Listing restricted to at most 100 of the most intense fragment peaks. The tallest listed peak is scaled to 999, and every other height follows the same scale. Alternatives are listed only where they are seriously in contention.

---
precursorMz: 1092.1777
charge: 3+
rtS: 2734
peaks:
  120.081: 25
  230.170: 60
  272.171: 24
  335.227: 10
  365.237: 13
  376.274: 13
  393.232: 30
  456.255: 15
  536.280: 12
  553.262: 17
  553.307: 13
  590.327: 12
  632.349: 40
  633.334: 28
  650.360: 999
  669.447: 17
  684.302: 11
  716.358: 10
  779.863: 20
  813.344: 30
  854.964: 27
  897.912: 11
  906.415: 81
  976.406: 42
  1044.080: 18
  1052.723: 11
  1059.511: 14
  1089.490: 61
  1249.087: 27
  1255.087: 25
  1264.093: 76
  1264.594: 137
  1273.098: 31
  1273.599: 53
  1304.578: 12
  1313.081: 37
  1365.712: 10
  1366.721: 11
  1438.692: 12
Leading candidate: [TMT6plex]-YC[Carbamidomethyl]MEYIPESRPSS[Phospho]PTAFALDPPPSPR (medium) / [TMT6plex]-YC[Carbamidomethyl]MEYIPESRPS[Phospho]SPTAFALDPPPSPR (very low)
The peaks do not settle the modification site.
Protein match: Histidine ammonia-lyase isoform X1 (hal, A0AC58IU14)
Peak labels, assuming the first:
Imm-F: 120.081
whole tag: 230.170
y2: 272.171
a1: 365.237
b1: 393.232
y4: 456.255
y5-NH3: 536.280
b2: 553.262
y5: 553.307
y6-H2O: 632.349
y6-NH3: 633.334
y6: 650.360
b3: 684.302
b10 2+: 779.863
b4: 813.344
b13-H3PO4 2+: 906.415
b5: 976.406
prec-H3PO4 3+: 1059.511
b6: 1089.490
b20-H3PO4 2+: 1264.093
b20-H3PO4 2+ iso1: 1264.594
b20 2+: 1313.081
y13: 1365.712
y13 iso1: 1366.721

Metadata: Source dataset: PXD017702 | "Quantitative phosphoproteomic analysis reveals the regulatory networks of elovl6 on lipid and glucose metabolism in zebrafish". The biological material was derived from Danio rerio. Sample details: material: liver; extract: IMAC phosphopeptide enrichment; tmt mix: wild type and elovl6 knockout livers. Digest: trypsin. Acquisition details: instrument Q Exactive Plus, fragmentation HCD.